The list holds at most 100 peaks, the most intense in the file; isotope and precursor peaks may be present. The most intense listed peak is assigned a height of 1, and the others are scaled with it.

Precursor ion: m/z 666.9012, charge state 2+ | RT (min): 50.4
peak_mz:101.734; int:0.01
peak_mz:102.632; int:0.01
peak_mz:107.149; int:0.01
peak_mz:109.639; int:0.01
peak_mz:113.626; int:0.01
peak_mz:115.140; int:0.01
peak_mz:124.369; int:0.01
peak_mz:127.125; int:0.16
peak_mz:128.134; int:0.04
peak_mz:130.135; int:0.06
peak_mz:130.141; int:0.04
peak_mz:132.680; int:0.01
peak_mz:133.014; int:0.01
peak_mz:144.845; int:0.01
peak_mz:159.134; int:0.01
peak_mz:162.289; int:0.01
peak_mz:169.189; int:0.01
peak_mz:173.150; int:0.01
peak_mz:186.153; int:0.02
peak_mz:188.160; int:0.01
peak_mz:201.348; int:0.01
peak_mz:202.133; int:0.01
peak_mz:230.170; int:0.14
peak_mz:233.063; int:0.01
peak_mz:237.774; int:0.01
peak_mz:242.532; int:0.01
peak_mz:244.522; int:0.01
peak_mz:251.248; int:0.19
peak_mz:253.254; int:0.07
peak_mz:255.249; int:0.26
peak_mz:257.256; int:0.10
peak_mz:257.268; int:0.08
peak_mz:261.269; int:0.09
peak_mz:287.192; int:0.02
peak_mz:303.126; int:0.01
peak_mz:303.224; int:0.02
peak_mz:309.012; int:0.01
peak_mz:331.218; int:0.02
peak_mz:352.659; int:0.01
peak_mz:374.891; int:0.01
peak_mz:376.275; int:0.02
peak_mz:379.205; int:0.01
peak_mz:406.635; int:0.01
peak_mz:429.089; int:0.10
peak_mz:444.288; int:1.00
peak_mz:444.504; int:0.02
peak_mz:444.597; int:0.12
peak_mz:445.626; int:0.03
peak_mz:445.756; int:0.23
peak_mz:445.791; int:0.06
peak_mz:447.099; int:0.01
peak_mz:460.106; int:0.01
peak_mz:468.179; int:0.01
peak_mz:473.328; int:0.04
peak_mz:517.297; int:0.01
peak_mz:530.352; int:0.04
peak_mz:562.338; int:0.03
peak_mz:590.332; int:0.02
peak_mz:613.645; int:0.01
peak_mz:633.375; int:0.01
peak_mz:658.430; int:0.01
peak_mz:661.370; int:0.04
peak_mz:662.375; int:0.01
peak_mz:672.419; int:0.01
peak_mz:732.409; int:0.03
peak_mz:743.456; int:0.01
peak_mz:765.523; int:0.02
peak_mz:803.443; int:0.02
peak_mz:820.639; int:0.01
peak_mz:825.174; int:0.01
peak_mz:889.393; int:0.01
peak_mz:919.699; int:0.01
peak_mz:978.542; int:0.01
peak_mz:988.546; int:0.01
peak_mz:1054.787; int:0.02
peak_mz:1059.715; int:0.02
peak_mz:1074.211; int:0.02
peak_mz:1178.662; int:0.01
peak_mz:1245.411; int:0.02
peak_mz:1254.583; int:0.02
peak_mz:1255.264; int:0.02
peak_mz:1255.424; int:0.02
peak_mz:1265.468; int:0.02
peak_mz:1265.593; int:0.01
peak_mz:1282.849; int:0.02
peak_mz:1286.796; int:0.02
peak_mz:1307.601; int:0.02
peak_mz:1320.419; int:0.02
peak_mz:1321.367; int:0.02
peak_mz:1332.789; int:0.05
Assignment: [TMT6plex]-TASTAAAGPK[TMT6plex]
ID confidence: high
Could also be: -
Mods: a TMT 6/10/11-plex tag on the N-terminus and a TMT 6/10/11-plex tag on K10; Chemical formula: C52[13C]8H103N13[15N]2O18; Mass error: +4.8 ppm; Intensity explained: 21%; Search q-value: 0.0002; Precursor neutral mass: 1331.788 Da; Order not shown by the fragments: A2-T4
Marked peaks:
127.125 → reporter ion
128.134 → reporter ion
130.135 → reporter ion
130.141 → reporter ion
230.170 → tag ion
303.224 → a1
331.218 → b1
376.275 → y1
473.328 → y2
530.352 → y3
562.338 → a4
590.332 → b4
633.375 → a5
661.370 → b5
662.375 → b5 iso1
672.419 → y5
732.409 → b6
743.456 → y6
803.443 → b7
1332.789 → precursor

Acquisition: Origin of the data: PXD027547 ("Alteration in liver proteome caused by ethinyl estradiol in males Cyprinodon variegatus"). The analysed material came from Cyprinodon variegatus. The sample: run type: fraction series; material: liver; sex: male; TMT mix: 5 ethinyl estradiol 100 ng/L pools and 5 solvent control (DMSO) pools; time: 7 days exposure. The protease here was trypsin. Acquisition instrument: LTQ Orbitrap Elite.